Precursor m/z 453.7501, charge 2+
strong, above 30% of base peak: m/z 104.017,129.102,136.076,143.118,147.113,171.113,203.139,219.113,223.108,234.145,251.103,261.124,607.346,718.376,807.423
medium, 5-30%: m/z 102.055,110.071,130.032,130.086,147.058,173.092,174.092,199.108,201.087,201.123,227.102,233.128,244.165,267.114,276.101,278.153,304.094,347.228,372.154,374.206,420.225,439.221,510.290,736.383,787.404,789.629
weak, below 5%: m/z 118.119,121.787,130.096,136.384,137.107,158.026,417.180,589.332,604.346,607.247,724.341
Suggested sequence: VAEPYLSK
Estimated confidence: 99%
Other possibilities: n/a
Monoisotopic mass: 905.4858 Da; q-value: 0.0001; Protein match: Signal peptidase I T (sipT, P71013); Taxon: Bacillus subtilis; Precursor neutral mass: 905.486 Da
Interpreted peaks: [(102.055, "imm(E)"), (129.102, "y1-H2O"), (130.086, "y1-NH3"), (136.076, "imm(Y)"), (143.118, "a2"), (147.113, "y1"), (171.113, "b2"), (173.092, "int. AE-CO"), (199.108, "int. EP-CO"), (201.087, "int. AE"), (201.123, "int. LS"), (227.102, "int. EP"), (233.128, "int. PY-CO"), (234.145, "y2"), (261.124, "int. PY"), (347.228, "y3"), (374.206, "int. PYL"), (510.290, "y4"), (589.332, "y5-H2O"), (607.346, "y5"), (718.376, "y6-H2O"), (736.383, "y6"), (807.423, "y7")]

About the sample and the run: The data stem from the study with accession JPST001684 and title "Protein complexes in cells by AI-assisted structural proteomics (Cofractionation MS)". The specimen is from Bacillus subtilis subsp. subtilis str. 168. Sample details: strain: 168. Proteins were cut into peptides with trypsin. Measured on Q Exactive.